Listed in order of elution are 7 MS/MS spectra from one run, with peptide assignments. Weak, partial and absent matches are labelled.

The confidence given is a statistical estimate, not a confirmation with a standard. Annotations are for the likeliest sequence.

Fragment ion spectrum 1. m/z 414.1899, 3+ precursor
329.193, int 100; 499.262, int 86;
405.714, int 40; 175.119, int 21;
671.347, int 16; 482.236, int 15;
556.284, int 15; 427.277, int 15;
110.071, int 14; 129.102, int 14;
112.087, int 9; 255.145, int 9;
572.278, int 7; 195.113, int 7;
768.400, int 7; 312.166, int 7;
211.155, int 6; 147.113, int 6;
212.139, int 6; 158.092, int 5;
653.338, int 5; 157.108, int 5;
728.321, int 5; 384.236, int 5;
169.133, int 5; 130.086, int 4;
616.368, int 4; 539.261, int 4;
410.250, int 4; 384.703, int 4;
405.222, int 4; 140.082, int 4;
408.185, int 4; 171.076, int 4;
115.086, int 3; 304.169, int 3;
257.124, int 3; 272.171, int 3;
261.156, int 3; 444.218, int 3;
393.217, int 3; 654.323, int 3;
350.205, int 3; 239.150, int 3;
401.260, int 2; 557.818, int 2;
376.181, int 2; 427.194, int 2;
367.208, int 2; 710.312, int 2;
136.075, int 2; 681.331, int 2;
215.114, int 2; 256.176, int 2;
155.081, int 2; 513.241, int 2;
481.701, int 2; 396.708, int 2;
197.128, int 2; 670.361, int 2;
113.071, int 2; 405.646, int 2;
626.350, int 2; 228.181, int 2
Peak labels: no ion series assigned
Putative peptide: not identified

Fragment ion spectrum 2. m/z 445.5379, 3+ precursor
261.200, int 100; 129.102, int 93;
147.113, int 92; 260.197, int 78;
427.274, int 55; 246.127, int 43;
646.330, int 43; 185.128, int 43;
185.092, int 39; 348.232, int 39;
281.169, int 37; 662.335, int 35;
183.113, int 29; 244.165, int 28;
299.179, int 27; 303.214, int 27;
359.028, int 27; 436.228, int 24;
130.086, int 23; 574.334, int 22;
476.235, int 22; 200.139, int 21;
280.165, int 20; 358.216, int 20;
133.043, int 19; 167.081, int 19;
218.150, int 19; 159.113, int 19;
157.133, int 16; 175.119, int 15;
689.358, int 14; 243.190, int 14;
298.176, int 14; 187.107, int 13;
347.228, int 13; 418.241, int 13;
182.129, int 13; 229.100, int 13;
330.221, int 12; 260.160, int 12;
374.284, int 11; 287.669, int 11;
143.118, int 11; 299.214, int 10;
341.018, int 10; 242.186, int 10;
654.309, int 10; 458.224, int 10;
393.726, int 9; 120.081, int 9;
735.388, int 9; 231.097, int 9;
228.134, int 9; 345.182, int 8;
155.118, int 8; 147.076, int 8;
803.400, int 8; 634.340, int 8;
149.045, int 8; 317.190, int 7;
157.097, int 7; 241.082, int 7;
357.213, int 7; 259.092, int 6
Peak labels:
- y1, 175.119
- y2, 303.214
- y3, 418.241
- y5, 574.334
- y5++, 287.669
- y6, 689.358
- y6++, 345.182
- y7, 803.400
- a1, 133.043
- a2, 246.127
Putative peptide: C[Carbamidomethyl]IEENN[Deamidated]GVDKR [tentative, 40%]; alternatively C[Carbamidomethyl]LEENN[Deamidated]GVDKR [tentative, 40%]
These differ only by I and L, which have the same mass.

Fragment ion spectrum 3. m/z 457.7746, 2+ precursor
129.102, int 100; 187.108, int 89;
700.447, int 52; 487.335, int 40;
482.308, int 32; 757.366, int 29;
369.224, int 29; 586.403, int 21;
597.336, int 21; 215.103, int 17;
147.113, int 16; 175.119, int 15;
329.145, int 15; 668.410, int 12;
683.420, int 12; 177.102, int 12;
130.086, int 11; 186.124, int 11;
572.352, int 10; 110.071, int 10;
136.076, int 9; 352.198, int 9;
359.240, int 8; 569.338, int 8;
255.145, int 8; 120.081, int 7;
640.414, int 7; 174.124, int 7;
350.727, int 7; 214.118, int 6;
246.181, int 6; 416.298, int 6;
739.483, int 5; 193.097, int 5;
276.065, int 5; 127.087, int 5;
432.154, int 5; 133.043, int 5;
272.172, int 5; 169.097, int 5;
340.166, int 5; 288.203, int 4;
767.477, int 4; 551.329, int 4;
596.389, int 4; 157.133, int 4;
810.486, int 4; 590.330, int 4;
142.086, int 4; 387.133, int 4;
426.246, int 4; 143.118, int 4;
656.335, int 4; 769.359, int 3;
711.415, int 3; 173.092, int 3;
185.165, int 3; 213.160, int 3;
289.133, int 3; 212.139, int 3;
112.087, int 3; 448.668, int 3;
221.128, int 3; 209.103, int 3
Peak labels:
- y1, 147.113
- y3, 416.298
- y4, 487.335
- y5, 586.403
- y6, 700.447
- y6++, 350.727
- b2, 215.103
- b3, 329.145
- y1-H2O, 129.102
- y1-NH3, 130.086
- y6-NH3, 683.420
- a2, 187.108
- imm(R-NH3), 112.087
Putative peptide: DVNVALRK [firm, 99%]
Elemental formula: C39H71N13O12
Monoisotopic mass: 913.5345 Da
Bond coverage: 5 of 7
Order not fixed by the main ion series: D1-V2, L6-R7

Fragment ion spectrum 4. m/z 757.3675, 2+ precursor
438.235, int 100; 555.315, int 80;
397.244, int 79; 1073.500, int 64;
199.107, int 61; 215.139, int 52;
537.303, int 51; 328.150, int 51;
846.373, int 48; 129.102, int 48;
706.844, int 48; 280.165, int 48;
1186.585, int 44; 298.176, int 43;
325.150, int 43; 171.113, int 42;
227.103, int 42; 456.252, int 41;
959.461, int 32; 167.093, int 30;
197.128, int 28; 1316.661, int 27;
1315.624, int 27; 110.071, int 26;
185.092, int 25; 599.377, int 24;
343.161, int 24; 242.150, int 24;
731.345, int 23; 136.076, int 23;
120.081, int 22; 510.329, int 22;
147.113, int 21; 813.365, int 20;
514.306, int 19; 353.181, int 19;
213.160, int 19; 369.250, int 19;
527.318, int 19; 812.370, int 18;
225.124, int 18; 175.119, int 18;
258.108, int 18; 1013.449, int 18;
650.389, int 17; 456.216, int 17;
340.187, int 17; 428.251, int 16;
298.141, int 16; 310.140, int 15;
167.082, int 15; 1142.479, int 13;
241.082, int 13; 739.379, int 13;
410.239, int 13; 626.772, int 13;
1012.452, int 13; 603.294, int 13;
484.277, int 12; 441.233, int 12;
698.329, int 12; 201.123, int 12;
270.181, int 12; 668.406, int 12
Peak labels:
- y1, 147.113
- y3, 456.216
- y5, 731.345
- y6, 846.373
- y7, 959.461
- y8, 1073.500
- y9, 1186.585
- y10, 1315.624
- y11++, 706.844
- b2, 199.107
- b3, 328.150
- b4, 441.233
- y1-H2O, 129.102
- y11-NH3++, 698.329
- b3-H2O, 310.140
- a2, 171.113
- int PEL, 340.187
- int NLD, 343.161
- imm(H), 110.071
- imm(F), 120.081
Putative peptide: TPELNLDQFH[Carbamidomethyl]DK [fair, 65%]; alternatively TPELNLDQFHD[Carbamidomethyl]K [speculative, 10%]
Too few site-determining ions to place the modification firmly.

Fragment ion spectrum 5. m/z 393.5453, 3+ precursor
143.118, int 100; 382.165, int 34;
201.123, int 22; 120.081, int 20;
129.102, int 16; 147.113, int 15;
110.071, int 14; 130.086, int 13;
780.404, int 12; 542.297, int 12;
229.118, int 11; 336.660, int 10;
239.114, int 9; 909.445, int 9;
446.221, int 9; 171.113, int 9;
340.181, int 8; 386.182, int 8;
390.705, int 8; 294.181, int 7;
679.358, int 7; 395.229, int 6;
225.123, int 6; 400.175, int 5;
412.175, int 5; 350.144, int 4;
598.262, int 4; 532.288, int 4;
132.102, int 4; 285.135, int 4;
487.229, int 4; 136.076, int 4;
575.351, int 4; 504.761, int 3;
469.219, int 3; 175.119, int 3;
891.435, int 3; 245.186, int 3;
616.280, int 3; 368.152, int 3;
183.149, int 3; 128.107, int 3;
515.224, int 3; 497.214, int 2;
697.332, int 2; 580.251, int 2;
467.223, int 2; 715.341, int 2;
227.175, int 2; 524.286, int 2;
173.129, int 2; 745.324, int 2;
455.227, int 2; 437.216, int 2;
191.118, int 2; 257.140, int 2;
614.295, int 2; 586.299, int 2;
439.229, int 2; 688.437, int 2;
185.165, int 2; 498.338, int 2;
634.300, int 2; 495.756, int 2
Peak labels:
- y1, 147.113
- y2, 294.181
- y3, 395.229
- y4, 542.297
- y5, 679.358
- y5++, 340.181
- y6, 780.404
- y6++, 390.705
- y7, 909.445
- y7++, 455.227
- y8++, 504.761
- b2, 171.113
- y1-H2O, 129.102
- y1-NH3, 130.086
- y4-H2O, 524.286
- y7-H2O, 891.435
- y7-H2O++, 446.221
- y8-H2O++, 495.756
- a2, 143.118
- int VE-CO, 201.123
- int VE, 229.118
- int TH, 239.114
- int HF-CO, 257.140
- int HF, 285.135
- int THF, 386.182
- int VETH, 467.223
- int THFT, 487.229
- int ETHF, 515.224
- imm(H), 110.071
- imm(F), 120.081
Putative peptide: GIVETHFTFK [firm, 99%]
Elemental formula: C56H83N13O15
Monoisotopic mass: 1177.6132 Da
Bond coverage: 8 of 9
Order not fixed by the main ion series: G1-I2

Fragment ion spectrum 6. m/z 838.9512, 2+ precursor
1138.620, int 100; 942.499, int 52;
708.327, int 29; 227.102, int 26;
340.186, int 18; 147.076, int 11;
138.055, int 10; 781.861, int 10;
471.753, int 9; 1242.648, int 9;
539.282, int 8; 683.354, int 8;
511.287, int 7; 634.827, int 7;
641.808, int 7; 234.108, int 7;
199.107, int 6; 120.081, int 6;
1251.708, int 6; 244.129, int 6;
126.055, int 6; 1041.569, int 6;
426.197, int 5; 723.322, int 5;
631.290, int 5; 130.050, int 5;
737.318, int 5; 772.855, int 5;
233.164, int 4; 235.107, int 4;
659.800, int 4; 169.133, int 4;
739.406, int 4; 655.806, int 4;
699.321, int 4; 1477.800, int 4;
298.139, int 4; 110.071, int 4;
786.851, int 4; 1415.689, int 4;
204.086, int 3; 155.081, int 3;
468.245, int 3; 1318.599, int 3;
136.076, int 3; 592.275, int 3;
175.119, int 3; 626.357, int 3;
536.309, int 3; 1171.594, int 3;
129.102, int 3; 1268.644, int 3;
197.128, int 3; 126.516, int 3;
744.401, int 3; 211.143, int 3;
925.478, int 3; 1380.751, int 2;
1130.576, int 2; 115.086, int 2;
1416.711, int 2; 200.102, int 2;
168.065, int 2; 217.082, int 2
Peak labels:
- y1, 175.119
- y8, 744.401
- y10, 942.499
- y10++, 471.753
- y11, 1041.569
- y12, 1138.620
- y13, 1251.708
- y13++, 626.357
- y14, 1380.751
- y15, 1477.800
- y15++, 739.406
- b3, 200.102
- b5, 426.197
- b6, 539.282
- y10-NH3, 925.478
- a6, 511.287
- int GP, 155.081
- int PV-CO, 169.133
- int PV, 197.128
- int PT, 199.107
- int LP, 211.143
- int PE, 227.102
- int APE, 298.139
- int PEL, 340.186
- int PELPV, 536.309
Putative peptide: GAAPELPVPTSGPLAGSR [good, 90%]
Elemental formula: C73H121N21O24
Monoisotopic mass: 1675.8893 Da
Bond coverage: 8 of 17
Order not fixed by the main ion series: G1-A3, P9-T10, S11-S17

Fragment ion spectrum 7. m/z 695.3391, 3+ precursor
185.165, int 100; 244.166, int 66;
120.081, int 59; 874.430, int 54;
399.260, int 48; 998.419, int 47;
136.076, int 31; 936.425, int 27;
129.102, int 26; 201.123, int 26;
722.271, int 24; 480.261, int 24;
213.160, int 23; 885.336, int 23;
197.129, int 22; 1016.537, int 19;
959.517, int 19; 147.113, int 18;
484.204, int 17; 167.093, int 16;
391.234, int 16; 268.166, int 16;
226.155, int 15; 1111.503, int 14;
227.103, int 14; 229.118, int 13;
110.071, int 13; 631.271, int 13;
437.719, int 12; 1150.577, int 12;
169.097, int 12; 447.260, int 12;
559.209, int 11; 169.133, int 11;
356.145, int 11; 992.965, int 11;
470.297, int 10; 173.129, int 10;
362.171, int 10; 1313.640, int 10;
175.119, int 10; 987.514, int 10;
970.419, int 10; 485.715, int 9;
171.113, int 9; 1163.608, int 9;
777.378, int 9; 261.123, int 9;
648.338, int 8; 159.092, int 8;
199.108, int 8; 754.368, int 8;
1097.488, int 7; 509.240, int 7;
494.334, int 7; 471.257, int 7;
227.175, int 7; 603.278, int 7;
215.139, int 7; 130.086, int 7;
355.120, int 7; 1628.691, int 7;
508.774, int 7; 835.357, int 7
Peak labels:
- y1, 147.113
- y2, 244.166
- y3, 391.234
- y5, 648.338
- y6, 777.378
- y7, 874.430
- y7++, 437.719
- y8, 987.514
- y9, 1150.577
- y10, 1313.640
- y11++, 754.368
- y14++, 936.425
- y15++, 992.965
- b2, 213.160
- b8, 1097.488
- y1-H2O, 129.102
- y1-NH3, 130.086
- y2-H2O, 226.155
- a2, 185.165
- int LG, 171.113
- int PE-CO, 199.108
- int PE, 227.103
- int C[Carbamidomethyl]H[Carbamidomethyl], 355.120
- int PEE, 356.145
- int PEEQ, 484.204
- int GFC[Carbamidomethyl]H[Carbamidomethyl], 559.209
- int PEEQF, 631.271
- imm(H), 110.071
- imm(F), 120.081
- imm(Y), 136.076
Putative peptide: VLGFC[Carbamidomethyl]H[Carbamidomethyl]YYLPEEQFPK [good, 90%]
Elemental formula: C99H138N22O26S
Monoisotopic mass: 2082.9873 Da
Bond coverage: 12 of 15
Order not fixed by the main ion series: G3-C5, E12-Q13

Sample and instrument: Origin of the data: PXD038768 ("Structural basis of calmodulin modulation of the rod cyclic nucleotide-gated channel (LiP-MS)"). Species of origin: Bos taurus. Recorded for this sample: material: rod outer segment membranes. The sample was digested using trypsin. How were the spectra acquired? On Orbitrap Exploris 480, using HCD.